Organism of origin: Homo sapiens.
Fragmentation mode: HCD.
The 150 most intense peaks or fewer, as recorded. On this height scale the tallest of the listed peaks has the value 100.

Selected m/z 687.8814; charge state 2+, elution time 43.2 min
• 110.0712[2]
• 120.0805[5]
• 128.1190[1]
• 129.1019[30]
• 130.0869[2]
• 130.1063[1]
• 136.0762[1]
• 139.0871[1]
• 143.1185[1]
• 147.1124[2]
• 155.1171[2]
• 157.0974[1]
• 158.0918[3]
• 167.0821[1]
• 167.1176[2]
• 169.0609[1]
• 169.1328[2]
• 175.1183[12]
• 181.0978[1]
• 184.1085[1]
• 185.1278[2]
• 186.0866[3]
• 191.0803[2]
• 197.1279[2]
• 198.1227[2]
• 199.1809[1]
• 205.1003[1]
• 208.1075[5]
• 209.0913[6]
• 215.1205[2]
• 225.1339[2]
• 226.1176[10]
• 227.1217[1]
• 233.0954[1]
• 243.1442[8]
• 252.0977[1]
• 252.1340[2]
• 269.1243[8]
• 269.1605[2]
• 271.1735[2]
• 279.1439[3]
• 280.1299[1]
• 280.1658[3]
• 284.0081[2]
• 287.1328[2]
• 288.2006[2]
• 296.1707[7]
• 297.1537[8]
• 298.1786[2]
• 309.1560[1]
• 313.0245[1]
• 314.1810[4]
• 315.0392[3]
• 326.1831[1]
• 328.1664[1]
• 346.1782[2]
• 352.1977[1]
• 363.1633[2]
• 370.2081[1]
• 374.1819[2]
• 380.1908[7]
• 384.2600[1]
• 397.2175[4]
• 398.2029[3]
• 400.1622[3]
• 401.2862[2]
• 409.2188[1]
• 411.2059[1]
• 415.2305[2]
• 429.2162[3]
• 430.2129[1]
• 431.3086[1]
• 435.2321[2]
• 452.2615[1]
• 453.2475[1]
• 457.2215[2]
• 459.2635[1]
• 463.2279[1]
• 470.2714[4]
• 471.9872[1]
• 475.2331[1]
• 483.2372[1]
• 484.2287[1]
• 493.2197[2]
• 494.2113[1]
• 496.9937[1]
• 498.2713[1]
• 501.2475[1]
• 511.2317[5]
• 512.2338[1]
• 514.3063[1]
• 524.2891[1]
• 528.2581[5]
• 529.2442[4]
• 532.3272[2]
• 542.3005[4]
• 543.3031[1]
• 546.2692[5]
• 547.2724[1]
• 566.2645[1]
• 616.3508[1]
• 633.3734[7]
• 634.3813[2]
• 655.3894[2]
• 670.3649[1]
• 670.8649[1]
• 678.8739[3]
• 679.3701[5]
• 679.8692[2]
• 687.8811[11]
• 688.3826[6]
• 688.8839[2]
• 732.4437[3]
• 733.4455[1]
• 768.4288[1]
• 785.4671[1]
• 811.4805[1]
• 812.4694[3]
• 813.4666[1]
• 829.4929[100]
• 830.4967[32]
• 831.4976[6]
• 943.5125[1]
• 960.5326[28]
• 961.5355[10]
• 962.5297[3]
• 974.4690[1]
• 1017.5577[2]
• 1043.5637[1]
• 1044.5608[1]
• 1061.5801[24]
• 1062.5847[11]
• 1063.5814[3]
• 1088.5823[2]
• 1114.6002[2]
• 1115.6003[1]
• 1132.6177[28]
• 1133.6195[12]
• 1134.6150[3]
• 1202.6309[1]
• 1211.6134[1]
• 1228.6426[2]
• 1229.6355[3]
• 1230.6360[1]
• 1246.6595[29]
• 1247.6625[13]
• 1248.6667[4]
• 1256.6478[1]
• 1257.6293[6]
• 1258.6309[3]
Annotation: y1 +R = 175.12, y2 +I = 288.20, y3 +L = 401.29, y4 +M = 532.33, y5 +T = 633.37, y6 +V = 732.44, y7 +P = 829.49, y8 +M = 960.53, y9 +T = 1061.58, y10 +A = 1132.62, y11 +N = 1246.66, b2 +KN = 243.14, b3 +A = 314.18, b4 +T = 415.23, b5 +M = 546.27, b9 = 974.47, y1-NH3 = 158.09, y2-NH3 = 271.17, y3-NH3 = 384.26, y5-NH3 = 616.35, y7-H2O = 811.48, y7-NH3 = 812.47, y8-NH3 = 943.51, y9-H2O = 1043.56, y9-NH3 = 1044.56, y10-H2O = 1114.60, y11-H2O = 1228.64, y11-NH3 = 1229.64, b2-H2O = 225.13, b2-NH3 = 226.12, b3-H2O = 296.17, b3-NH3 = 297.15, b4-H2O = 397.22, b4-NH3 = 398.20, b5-H2O = 528.26, b5-NH3 = 529.24, precursor-H2O++ = 678.87, precursor-NH3++ = 679.37, precursor++ = 687.88, PV-CO internal = 169.13, NA internal = 186.09, PV internal = 197.13, TM-CO internal = 205.10, TM internal = 233.10, NAT-H2O internal = 269.12, NAT internal = 287.13, MPV internal = 328.17, TML internal = 346.18, TMPV internal = 429.22, TMLI internal = 459.26, PVTML internal = 542.30, b2-NH3 isotope = 227.12, PVTML internal isotope = 543.30, b5 isotope = 547.27, y5 isotope = 634.38, precursor-NH3++ isotope = 679.87, precursor++ isotope = 688.38, precursor++ 2nd isotope = 688.88, y6 isotope = 733.45, y7-NH3 isotope = 813.47, y7 isotope = 830.50, y7 2nd isotope = 831.50, y8 isotope = 961.54, y9 isotope = 1062.58, y9 2nd isotope = 1063.58, y10-H2O isotope = 1115.60, y10 isotope = 1133.62, y10 2nd isotope = 1134.62, y11-NH3 isotope = 1230.64, y11 isotope = 1247.66, y11 2nd isotope = 1248.67
Rank 1: KNATMPVTMLIR
Assignment confidence: almost certain
PTMs: none
Chemical formula: C59H107N17O16S2
Calculated mass: 1373.7523 Da
Precursor mass error: -3.0 ppm
Backbone bonds with an ion: 11 of 11
Protein: Nuclear pore complex protein Nup50 (NUP50, Q9UKX7)
Location: 437-448
Observed mass: 1373.748 Da